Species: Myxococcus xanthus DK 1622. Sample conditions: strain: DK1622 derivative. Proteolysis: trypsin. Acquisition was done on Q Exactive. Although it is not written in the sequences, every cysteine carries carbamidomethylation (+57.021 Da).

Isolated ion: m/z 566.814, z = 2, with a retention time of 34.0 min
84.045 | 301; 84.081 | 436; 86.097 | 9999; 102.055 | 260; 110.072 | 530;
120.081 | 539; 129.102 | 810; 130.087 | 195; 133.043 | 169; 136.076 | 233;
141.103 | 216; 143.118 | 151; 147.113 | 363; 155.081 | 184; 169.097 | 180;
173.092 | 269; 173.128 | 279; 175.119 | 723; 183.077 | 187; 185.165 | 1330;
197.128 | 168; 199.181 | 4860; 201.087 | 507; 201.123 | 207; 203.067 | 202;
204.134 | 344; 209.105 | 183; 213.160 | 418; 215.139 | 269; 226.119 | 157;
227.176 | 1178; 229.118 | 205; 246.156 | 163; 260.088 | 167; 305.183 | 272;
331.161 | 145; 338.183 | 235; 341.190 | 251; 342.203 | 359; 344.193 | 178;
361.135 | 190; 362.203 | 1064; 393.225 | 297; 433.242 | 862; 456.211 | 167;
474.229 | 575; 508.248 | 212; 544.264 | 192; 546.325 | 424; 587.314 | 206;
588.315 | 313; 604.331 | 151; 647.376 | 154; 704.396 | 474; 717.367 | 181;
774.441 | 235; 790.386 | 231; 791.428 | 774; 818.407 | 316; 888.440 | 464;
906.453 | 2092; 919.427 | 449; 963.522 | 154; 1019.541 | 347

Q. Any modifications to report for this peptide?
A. Yes. To be listed: deamidation on N3.

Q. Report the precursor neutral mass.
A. 1131.613 Da, found by subtracting 1.00728 from the m/z and multiplying the difference by 2.

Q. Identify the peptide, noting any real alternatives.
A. LLN(+0.98)SGTLAGTGK, 99%

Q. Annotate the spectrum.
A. 84.081 Imm-K-NH3 | 86.097 Imm-L/I | 129.102 y1-H2O | 130.087 y1-NH3 | 147.113 y1 | 197.128 internal-TL-H2O | 199.181 a2 | 201.123 internal-LN(+0.98)-CO | 203.067 internal-N(+0.98)S | 204.134 y2 | 215.139 internal-TL | 227.176 b2 | 229.118 internal-LN(+0.98) | 260.088 internal-N(+0.98)SG | 305.183 y3 | 342.203 b3 | 344.193 y4-H2O | 361.135 internal-N(+0.98)SGT | 362.203 y4 | 433.242 y5 | 546.325 y6 | 647.376 y7 | 704.396 y8 | 791.428 y9 | 888.440 y10-H2O | 906.453 y10 | 1019.541 y11

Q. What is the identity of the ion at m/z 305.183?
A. The ion at m/z 305.183 is y3, corresponding to the last 3 residues (TGK), charge 1+.

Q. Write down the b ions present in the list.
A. b2 and b3.